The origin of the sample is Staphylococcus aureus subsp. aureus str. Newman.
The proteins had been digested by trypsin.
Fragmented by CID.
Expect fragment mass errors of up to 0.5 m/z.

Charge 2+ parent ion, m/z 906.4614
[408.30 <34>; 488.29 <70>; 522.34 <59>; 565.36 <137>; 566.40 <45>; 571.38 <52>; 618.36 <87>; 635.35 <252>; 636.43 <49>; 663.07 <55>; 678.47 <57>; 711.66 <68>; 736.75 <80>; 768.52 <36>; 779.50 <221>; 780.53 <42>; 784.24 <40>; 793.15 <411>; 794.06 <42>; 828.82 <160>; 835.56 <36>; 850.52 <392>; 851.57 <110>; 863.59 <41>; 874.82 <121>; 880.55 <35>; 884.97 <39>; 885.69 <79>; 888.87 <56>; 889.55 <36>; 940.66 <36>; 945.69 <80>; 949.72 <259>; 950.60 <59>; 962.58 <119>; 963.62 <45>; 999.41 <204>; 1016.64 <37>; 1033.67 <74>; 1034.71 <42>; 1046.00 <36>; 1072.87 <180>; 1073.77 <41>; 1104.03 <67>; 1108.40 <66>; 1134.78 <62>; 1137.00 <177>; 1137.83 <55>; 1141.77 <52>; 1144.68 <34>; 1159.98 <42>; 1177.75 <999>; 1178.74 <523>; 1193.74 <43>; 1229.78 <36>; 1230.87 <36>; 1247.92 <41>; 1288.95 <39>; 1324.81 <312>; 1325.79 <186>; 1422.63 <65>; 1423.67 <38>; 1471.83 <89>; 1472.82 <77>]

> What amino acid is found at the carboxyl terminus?
Arginine, symbol R.

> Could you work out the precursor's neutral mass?
First m/z − 1.00728, then × 2: 1810.908 Da.

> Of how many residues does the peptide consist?
15 amino acid residues.

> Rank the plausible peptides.
LNIM[Oxidation]FPMVATINEFR (confidence 0.99)

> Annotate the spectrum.
y(4) at 565.36, y(5) +I at 678.47, y(6) +T at 779.50, y(7) +A at 850.52, y(8) +V at 949.72, y(10) +PM at 1177.75, y(11) +F at 1324.81, y(11)++ at 663.07, y(12) +M[Oxidation] at 1471.83, y(12)++ at 736.75, y(13)++ +I at 793.15, b(4) at 488.29, b(5) +F at 635.35, b(7) +PM at 863.59, b(8) +V at 962.58, b(9) +A at 1033.67, b(10) +T at 1134.78, b(11) +I at 1247.92, b(5)-NH3 at 618.36, b(8)-NH3 at 945.69, b(9)-NH3 at 1016.64, b(11)-H2O at 1229.78, a(7) at 835.56, y(4) iso1 at 566.40, b(5) iso1 at 636.43, y(6) iso1 at 780.53, y(7) iso1 at 851.57, y(8) iso1 at 950.60, b(8) iso1 at 963.62, b(9) iso1 at 1034.71, y(10) iso1 at 1178.74, y(11) iso1 at 1325.79

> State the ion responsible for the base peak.
The peak at m/z 1177.75 belongs to y(10), i.e. the last 10 residues (PMVATINEFR), charge 1+.

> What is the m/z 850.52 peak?
The annotation at m/z 850.52 is y(7), which stands for the last 7 residues (ATINEFR), charge 1+.

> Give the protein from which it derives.
Phosphoenolpyruvate-protein phosphotransferase (ptsI, P51183), residues 388 to 402 (shared; other genes: 3).